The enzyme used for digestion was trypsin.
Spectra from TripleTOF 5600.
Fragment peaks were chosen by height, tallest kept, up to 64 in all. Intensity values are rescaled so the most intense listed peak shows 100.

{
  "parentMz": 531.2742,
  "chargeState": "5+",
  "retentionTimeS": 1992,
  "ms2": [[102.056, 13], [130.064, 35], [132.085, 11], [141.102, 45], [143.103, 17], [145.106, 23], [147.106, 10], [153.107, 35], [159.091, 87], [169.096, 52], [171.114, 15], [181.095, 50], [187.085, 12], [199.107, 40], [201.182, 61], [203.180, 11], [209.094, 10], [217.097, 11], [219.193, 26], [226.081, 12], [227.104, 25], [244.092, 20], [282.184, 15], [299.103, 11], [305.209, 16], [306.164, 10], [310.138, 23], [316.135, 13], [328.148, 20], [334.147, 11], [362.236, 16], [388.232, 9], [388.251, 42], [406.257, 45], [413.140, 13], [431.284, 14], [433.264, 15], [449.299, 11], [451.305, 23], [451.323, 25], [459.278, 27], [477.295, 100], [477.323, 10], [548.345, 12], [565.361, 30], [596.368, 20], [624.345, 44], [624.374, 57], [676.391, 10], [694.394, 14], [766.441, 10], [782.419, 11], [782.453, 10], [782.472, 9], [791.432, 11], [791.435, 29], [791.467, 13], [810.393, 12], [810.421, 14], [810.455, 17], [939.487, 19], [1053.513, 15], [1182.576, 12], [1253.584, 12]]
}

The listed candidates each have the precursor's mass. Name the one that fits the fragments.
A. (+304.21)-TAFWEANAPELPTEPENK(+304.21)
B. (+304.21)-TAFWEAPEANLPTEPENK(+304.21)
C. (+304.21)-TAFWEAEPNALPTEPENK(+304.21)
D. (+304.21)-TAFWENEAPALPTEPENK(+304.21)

(D)
b and y ions that find a matching peak: 9 for A, 9 for B, 9 for C and 12 for D.

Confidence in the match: very likely
Close rivals: (+304.21)-TAFWENEAPALPTQPENK(+304.21) as its M+1 isotope (long shot)
Assigned peaks (first sequence): 102.06 immonium E, 159.09 immonium W, 282.18 int(PAL), 305.21 intact tag, 310.14 int(PTE-H2O), 328.15 int(PTE), 406.26 b1, 449.30 a2, 451.32 y1, 459.28 b2-H2O, 477.30 b2, 548.35 y2-NH3, 565.36 y2, 596.37 a3, 624.37 b3, 676.39 y3-H2O, 694.39 y3, 782.45 a4, 791.43 y12-H2O(2+), 791.47 y4, 810.46 b4, 939.49 b5, 1053.51 b6, 1182.58 b7, 1253.58 b8